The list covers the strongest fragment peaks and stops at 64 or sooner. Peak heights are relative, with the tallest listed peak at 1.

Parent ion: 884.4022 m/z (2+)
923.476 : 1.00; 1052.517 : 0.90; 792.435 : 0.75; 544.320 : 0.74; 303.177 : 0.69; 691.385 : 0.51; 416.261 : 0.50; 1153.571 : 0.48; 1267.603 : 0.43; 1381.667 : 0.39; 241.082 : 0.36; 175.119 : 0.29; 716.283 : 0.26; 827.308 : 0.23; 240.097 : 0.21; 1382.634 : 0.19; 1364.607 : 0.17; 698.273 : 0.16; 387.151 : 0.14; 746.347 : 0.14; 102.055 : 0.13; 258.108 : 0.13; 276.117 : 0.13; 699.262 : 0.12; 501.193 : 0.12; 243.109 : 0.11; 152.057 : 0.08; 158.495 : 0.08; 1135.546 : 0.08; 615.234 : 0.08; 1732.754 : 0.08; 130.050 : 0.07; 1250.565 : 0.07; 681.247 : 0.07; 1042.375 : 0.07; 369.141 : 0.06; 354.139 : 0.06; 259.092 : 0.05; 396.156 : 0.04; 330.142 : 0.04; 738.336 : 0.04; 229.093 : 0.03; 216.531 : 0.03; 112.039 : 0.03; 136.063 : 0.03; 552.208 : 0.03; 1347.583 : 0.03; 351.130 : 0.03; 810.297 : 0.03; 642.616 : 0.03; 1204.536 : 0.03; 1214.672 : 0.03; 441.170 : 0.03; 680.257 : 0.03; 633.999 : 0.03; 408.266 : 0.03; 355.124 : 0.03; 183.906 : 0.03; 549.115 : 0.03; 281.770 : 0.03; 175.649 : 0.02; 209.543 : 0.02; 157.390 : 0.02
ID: (+42.01)-SEQNNTEMTFQIQR (almost certain, 99%)
Modifications: acetylation on the N-terminus
Monoisotopic mass: 1766.7894 Da
Precursor mass error: +0.3 ppm
Matched intensity: 81%
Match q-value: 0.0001
Source protein: Protein-export protein SecB (secB, P0AG88)
Taxon: Escherichia coli
Assigned peaks: y1 175.119; y2 303.177; y3 416.261; y4 544.320; y5 691.385; y6 792.435; y7 923.476; y8 1052.517; y9 1153.571; y10 1267.603; b1 130.050; b2 259.092; b3 387.151; b4 501.193; b5 615.234; b6 716.283; y9-H2O 1135.546; y12-H2O^2+ 746.347; b2-H2O 241.082; b3-H2O 369.141; b6-H2O 698.273; b6-NH3 699.262; b7-H2O 827.308; a1 102.055; NN internal 229.093; EQ-H2O internal 240.097; QN internal 243.109; EQ internal 258.108; NNT internal 330.142

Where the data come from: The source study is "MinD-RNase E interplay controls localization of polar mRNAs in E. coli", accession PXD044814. Species sampled: Escherichia coli. Enzyme: trypsin. The mass spectrometer used for acquisition was Q Exactive Plus. These are deconvoluted peaks, so an ion of higher charge, the precursor included, can appear at its 1+ m/z.